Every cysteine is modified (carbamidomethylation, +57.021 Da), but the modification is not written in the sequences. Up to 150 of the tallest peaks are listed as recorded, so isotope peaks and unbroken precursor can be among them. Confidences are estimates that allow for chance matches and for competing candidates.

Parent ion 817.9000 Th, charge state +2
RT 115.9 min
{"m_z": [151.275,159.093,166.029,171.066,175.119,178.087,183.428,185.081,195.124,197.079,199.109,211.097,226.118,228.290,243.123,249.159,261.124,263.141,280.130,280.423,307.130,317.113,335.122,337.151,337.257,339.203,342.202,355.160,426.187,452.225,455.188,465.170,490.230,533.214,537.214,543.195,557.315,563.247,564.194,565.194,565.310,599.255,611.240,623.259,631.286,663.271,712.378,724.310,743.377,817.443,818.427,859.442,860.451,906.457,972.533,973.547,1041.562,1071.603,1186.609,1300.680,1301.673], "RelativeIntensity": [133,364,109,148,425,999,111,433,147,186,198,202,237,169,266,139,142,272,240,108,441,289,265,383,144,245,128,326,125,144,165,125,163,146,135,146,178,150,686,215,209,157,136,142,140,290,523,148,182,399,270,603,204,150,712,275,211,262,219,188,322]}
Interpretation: [Acetyl]-YENDVLFFIYNR
Confidence: 0.85
Other possibilities: nothing close
Calculated monoisotopic mass: 1633.7777 Da | Explained intensity: 43% | Backbone bonds with an ion: 9 of 11 | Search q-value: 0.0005 | Measured neutral mass: 1633.785 Da | Order taken from the database: Y1-E2, Y10-N11
Matched peaks:
| m/z | ion |
|---|---|
| 178.087 | a1 |
| 972.533 | y7 |
| 564.194 | b4 |
| 859.442 | y6 |
| 712.378 | y5 |
| 307.130 | a2 |
| 175.119 | y1 |
| 663.271 | b5 |
| 317.113 | b2-H2O |
| 335.122 | b2 |
| 1071.603 | y8 |
| 1186.609 | y9 |
| 565.194 | b4+i |
| 565.310 | y4 |
| 860.451 | y6+i |
| 1300.680 | y10 |
| 452.225 | y3 |

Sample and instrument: Sample source (organism): Bombyx mori. Digestion enzyme: trypsin. Setup: Orbitrap Exploris 480, HCD.